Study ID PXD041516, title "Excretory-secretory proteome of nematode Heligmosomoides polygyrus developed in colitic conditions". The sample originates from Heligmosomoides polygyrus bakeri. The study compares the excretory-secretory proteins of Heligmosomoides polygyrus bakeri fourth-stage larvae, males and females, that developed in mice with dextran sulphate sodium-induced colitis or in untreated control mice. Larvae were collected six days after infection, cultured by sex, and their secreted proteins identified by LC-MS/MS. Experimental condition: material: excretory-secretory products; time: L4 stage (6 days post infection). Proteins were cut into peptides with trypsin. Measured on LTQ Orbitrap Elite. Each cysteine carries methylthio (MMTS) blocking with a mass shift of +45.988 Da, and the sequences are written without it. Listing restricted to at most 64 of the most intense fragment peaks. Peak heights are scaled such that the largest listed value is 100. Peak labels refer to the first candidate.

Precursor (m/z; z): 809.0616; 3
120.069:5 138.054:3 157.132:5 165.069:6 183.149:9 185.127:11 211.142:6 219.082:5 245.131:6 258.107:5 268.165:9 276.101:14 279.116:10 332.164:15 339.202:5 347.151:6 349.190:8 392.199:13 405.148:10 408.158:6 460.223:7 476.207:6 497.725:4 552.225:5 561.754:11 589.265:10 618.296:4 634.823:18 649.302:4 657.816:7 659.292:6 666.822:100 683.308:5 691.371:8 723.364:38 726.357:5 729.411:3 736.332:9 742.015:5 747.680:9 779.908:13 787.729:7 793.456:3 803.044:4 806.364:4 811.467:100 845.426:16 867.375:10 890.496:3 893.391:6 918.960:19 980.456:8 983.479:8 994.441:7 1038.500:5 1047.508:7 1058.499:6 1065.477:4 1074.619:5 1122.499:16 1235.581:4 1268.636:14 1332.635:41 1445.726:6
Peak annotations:
y5	659.292
y6 +F	806.364
y7 +S	893.391
y8 +T	994.441
y8 2+	497.725
y9 +A	1065.477
y10 +G	1122.499
y10 2+	561.754
y11 +I	1235.581
y11 2+	618.296
y12 +P	1332.635
y12 2+	666.822
y13 +L	1445.726
y13 2+	723.364
y14 2+ +I	779.908
y15 2+ +M	845.426
y16 2+ +F	918.960
y17 2+ +E	983.479
y18 2+ +Q	1047.508
b2 +LA	185.127
b3 +M[Oxidation]	332.164
b4 +Q	460.223
b5 +E	589.265
b6 +F	736.332
b7 +M	867.375
b8 +I	980.456
y10-CH4SO	1058.499
y12-CH4SO	1268.636
y12-CH4SO 2+	634.823
y12-H2O 2+	657.816
y18-H2O 2+	1038.500
b3-CH4SO	268.165
a2	157.132
parent-CH4SO 3+	787.729
internal LP-CO	183.149
internal LP	211.142
internal AM[Oxidation]	219.082
internal MI	245.131
internal QE	258.107
internal M[Oxidation]Q	276.101
internal FM	279.116
internal PIGA	339.202
internal FMI	392.199
internal EFM	408.158
Proposed sequence: LAM[Oxidation]QEFMILPIGATSFHEAM[Oxidation]R
Est. probability: 99%
Could also be: n/a
Modified residues: oxidation on M3 and oxidation on M20 | Chemical formula: C107H169N27O31S3 | Error: -0.4 ppm | Bonds covered: 15 of 20 | Source protein: Enolase (HPBE_LOCUS19274, A0A183GB30) | Protein positions: 163-183 | Residues whose order the peaks leave open: L1-A2, H17-R21